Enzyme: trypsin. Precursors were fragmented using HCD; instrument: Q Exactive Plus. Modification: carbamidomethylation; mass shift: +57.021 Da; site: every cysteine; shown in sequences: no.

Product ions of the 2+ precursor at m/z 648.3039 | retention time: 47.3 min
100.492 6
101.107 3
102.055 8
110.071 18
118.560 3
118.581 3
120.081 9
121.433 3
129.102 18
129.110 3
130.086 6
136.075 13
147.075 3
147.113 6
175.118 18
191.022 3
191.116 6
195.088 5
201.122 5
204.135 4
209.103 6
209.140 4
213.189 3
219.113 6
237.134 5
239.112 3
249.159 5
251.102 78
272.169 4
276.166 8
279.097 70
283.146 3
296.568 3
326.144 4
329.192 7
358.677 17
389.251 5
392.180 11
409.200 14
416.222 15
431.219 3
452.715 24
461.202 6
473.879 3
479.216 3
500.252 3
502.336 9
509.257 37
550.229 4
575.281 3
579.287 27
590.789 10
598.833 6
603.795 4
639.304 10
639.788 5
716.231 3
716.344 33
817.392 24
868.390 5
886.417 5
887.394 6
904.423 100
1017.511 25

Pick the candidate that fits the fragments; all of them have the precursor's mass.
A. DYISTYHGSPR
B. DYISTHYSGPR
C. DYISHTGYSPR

It's B: DYISTHYSGPR. Ion types: b and y; matched: 15 for A, 17 for B and 13 for C.

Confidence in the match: near certain, 99%
Ions assigned: 175.118 y1 +R | 272.169 y2 +P | 329.192 y3 +G | 416.222 y4 +S | 579.287 y5 +Y | 716.344 y6 +H | 358.677 y6^2+ | 817.392 y7 +T | 409.200 y7^2+ | 904.423 y8 +S | 452.715 y8^2+ | 1017.511 y9 +I | 509.257 y9^2+ | 590.789 y10^2+ +Y | 279.097 b2 +DY | 392.180 b3 +I | 479.216 b4 +S | 886.417 y8-H2O | 887.394 y8-NH3 | 500.252 y9-H2O^2+ | 461.202 b4-H2O | 251.102 a2 | 639.788 p-NH3^2+ | 201.122 internal IS | 239.112 internal TH | 326.144 internal STH | 110.071 Imm-H | 136.075 Imm-Y